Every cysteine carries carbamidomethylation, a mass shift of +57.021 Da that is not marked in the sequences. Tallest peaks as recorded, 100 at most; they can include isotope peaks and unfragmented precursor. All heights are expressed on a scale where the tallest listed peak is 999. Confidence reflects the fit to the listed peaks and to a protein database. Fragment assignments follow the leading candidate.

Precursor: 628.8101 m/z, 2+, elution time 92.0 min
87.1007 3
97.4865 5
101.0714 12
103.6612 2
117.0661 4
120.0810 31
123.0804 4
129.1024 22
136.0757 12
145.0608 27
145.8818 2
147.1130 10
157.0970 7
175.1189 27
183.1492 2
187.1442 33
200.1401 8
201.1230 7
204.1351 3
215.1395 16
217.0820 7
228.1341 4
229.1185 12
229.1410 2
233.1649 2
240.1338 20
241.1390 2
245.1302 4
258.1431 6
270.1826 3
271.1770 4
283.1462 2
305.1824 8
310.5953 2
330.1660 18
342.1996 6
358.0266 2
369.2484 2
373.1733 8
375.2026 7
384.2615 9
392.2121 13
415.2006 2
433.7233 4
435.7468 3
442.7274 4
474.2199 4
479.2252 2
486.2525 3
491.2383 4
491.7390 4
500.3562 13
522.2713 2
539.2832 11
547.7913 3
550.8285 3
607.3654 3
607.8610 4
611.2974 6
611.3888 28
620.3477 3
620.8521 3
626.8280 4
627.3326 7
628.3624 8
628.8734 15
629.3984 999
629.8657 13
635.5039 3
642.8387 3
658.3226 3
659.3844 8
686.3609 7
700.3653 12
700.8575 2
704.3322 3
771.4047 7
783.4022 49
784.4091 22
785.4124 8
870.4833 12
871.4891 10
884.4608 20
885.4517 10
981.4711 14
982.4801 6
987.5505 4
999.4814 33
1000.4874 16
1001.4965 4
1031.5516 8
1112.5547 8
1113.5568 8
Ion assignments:
147.11	y1
204.14	y2
305.18	y3
392.21	y4
539.28	y5
686.36	y6
783.40	y7
884.46	y8
442.73	y8²⁺
999.48	y9
1112.55	y10
145.06	b1
258.14	b2
373.17	b3
474.22	b4
129.10	y1-H2O
433.72	y8-H2O²⁺
981.47	y9-H2O
491.24	y9-H2O²⁺
240.13	b2-H2O
117.07	a1
201.12	int. LD-CO
217.08	int. DT
229.12	int. LD
245.13	int. PF
330.17	int. LDT
120.08	imm. F
241.14	b2-H2O M+1
491.74	y9-H2O²⁺ M+1
784.41	y7 M+1
785.41	y7 M+2
982.48	y9-H2O M+1
1000.49	y9 M+1
1001.50	y9 M+2
1113.56	y10 M+1
Match: [Carbamyl]-TLDTPFFSTGK 99%
Modified residues: carbamylation on the N-terminus | Chemical formula: C57H85N13O19 | Theoretical neutral mass: 1255.6085 Da | Bond coverage: 10 of 10 | From protein: Centromere protein C (CENPC, Q03188) | Location: 861-871 | Taxon: Homo sapiens | Measured neutral mass: 1255.606 Da

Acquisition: The biological source of the sample is Homo sapiens. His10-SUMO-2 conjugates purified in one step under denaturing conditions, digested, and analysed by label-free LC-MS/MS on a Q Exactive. Conditions of this sample: strain: U2OS; treatment: hydroxyurea; time: 24 h; extract: His10-SUMO-2 conjugate purification (denaturing). Enzyme used for proteolysis: trypsin. Precursors were fragmented using HCD.